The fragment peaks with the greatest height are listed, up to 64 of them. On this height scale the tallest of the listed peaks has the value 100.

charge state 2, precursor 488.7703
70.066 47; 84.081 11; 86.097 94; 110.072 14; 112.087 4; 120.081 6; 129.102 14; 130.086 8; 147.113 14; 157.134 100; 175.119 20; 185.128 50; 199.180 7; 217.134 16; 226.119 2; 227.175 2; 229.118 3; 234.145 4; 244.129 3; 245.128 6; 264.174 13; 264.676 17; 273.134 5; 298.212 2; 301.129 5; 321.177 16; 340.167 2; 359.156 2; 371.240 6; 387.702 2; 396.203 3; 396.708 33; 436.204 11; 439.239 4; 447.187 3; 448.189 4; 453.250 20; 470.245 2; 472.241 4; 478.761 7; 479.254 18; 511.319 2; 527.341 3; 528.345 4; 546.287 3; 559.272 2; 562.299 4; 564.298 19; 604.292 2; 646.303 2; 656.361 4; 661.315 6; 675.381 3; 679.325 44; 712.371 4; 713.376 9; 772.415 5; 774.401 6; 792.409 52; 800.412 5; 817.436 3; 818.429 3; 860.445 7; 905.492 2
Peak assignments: 84.081 -> immonium K-NH3; 86.097 -> immonium L/I; 129.102 -> y1-H2O; 130.086 -> y1-NH3; 147.113 -> y1; 157.134 -> a2; 185.128 -> b2; 199.180 -> internal LI-CO; 227.175 -> internal LI; 229.118 -> internal ID; 234.145 -> y2; 244.129 -> internal DK; 298.212 -> b3; 321.177 -> y3; 340.167 -> y6(2+); 359.156 -> internal DKD; 387.702 -> y7-H2O(2+); 396.708 -> y7(2+); 436.204 -> y4; 453.250 -> y8(2+); 472.241 -> internal IDKD; 546.287 -> y5-H2O; 564.298 -> y5; 656.361 -> b6; 661.315 -> y6-H2O; 679.325 -> y6; 774.401 -> y7-H2O; 792.409 -> y7; 905.492 -> y8
Peptide call: ALIDKDSSK, probability 99%
Modifications: none
Molecular formula: C41H73N11O16
Backbone bonds with an ion: 8 of 8
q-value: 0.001
Observed mass: 975.526 Da
Cleavage: one end was not made by the enzyme
Residues whose order the peaks leave open: none

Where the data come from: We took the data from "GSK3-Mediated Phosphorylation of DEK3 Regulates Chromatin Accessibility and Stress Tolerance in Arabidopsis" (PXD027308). The analysed material came from Arabidopsis thaliana. The sample: material: seedling nuclei; time: 10 days old; genotype: DEK3 T313D-GFP (phospho-mimic); treatment: GFP immunoprecipitation; extract: anti-GFP pull-down of cross-linked nuclear extract. enzyme=trypsin. Which instrument and fragmentation? Q Exactive and HCD.